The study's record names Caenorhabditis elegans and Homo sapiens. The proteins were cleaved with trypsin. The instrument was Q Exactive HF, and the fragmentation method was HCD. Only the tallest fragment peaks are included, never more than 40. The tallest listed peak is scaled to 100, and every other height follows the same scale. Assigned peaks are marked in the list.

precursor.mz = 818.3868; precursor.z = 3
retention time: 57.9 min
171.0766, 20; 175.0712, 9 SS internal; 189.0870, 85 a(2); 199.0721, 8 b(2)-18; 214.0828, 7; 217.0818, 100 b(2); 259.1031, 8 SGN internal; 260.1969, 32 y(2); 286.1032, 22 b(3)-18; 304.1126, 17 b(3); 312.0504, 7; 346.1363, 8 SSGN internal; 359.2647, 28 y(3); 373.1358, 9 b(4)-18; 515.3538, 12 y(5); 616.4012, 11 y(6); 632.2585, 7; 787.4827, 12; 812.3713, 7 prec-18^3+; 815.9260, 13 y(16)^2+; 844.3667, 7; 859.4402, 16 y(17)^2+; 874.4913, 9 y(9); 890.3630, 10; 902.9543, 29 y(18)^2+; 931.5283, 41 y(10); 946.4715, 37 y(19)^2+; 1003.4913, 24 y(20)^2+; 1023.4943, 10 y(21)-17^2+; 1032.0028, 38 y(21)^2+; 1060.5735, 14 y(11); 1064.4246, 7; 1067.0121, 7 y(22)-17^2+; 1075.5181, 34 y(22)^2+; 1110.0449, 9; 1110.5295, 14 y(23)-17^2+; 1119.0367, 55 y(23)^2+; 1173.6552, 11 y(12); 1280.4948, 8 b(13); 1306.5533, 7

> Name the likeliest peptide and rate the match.
SESSGNSSSGREDLEGSGNTGVVIK - 0.99

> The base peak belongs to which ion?
m/z 217.0818 is assigned as b(2), that is, the first 2 residues (SE), charge 1+.

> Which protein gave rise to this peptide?
ADP-ribosylation factor-like protein 6-interacting protein 4 (CELE_F54H12.7, Q3HKD2, Caenorhabditis elegans), residues 14 to 38.

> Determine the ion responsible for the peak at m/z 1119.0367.
Peak at m/z 1119.0367, assigned y(23)^2+: the last 23 residues (SSGNSSSGREDLEGSGNTGVVIK), charge 2+.

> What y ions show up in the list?
y2, y3, y5, y6, y9, y10, y11, y12, y16, y17, y18, y19, y20, y21, y22 and y23.